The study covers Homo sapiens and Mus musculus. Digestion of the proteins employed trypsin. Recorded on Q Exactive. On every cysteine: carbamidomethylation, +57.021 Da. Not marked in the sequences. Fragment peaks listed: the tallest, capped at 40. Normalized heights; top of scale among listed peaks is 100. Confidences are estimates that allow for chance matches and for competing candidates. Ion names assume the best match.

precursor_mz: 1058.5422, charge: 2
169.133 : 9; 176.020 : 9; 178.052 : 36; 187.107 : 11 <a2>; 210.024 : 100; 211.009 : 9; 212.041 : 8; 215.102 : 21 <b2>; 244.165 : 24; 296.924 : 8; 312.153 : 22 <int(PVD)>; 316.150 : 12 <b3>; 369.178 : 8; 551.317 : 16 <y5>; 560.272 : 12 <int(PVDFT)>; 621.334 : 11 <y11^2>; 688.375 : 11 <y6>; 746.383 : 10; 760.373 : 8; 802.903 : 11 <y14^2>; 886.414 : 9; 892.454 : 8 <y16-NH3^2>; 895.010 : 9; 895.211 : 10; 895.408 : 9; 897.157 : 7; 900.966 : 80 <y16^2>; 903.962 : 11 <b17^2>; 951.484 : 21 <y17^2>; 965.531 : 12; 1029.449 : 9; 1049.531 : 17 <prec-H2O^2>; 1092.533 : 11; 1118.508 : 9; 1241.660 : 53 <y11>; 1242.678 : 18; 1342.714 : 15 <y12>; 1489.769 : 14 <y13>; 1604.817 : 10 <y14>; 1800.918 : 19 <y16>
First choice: DVTPVDFTPKDNVHGLAYK
Confidence: 99%
Alternative assignments: n/a
Modified residues: none | Molecular formula: C96H146N24O30 | Calculated mass: 2115.0637 Da | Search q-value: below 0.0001 | Source protein: G patch domain-containing protein 1 (GPATCH1, Q9BRR8) | Position in protein: 221-239 | Measured neutral mass: 2115.070 Da | Residues whose order the peaks leave open: D1-V2, P4-V5, P9-V13, G15-A17, Y18-K19